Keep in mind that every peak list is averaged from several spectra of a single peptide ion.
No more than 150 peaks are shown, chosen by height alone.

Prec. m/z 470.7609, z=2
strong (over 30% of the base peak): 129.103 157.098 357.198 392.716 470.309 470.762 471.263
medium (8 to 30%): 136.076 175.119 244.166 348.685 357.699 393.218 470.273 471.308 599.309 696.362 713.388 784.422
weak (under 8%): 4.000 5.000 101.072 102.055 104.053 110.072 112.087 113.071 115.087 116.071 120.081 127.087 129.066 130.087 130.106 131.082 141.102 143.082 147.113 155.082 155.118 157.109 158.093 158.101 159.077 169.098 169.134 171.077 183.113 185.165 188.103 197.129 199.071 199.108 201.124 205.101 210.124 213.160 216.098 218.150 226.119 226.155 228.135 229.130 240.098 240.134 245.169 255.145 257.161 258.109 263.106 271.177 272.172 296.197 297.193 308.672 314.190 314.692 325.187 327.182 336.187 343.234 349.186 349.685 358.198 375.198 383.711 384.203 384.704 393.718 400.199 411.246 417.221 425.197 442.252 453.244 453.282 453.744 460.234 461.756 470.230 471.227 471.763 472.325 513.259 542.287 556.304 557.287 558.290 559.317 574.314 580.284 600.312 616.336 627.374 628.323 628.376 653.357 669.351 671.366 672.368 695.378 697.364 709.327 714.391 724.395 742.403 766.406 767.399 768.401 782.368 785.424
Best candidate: GVAPGMRPR
Certainty: high, 99%
Other contenders: nothing close
Mods: none
Chemical formula: C39H69N15O10S
Theoretical neutral mass: 939.5073 Da
Bonds covered: 7 of 8
Residues the ladder does not order: M6-R7
Annotation: imm. M at 104.053, imm. R-NH3 at 112.087, internal PG-CO at 127.087, a2 at 129.103, a2+i at 130.106, internal AP-CO at 141.102, internal PG at 155.082, b2 at 157.098, y1-H2O at 157.109, y1-NH3 at 158.093, b2+i at 158.101, internal AP at 169.098, y1 at 175.119, b3-H2O at 210.124, internal APG at 226.119, b3 at 228.135, y2-NH3 at 255.145, y2 at 272.172, a4 at 297.193, y5^2 at 308.672, b4 at 325.187, y6-NH3^2 at 348.685, y6-NH3^2+i at 349.186, y6-NH3^2+2i at 349.685, y6^2 at 357.198, y6^2+i at 357.699, y6^2+2i at 358.198, y7-NH3^2 at 384.203, y7-NH3^2+i at 384.704, y7^2 at 392.716, y7^2+i at 393.218, y7^2+2i at 393.718, y3-NH3 at 411.246, y8^2 at 442.252, precursor-H2O^2 at 461.756, precursor^2 at 470.762, precursor^2+i at 471.263, precursor^2+2i at 471.763, y4-NH3 at 542.287, y4 at 559.317, y5-NH3 at 599.309, y5-NH3+i at 600.312, y5 at 616.336, b7 at 669.351, y6-NH3 at 696.362, y6-NH3+i at 697.364, y6 at 713.388, y6+i at 714.391, b8 at 766.406, y7-NH3 at 767.399, y7-NH3+i at 768.401, y7 at 784.422, y7+i at 785.424

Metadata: Species: Escherichia coli. Ion dissociation was performed by HCD.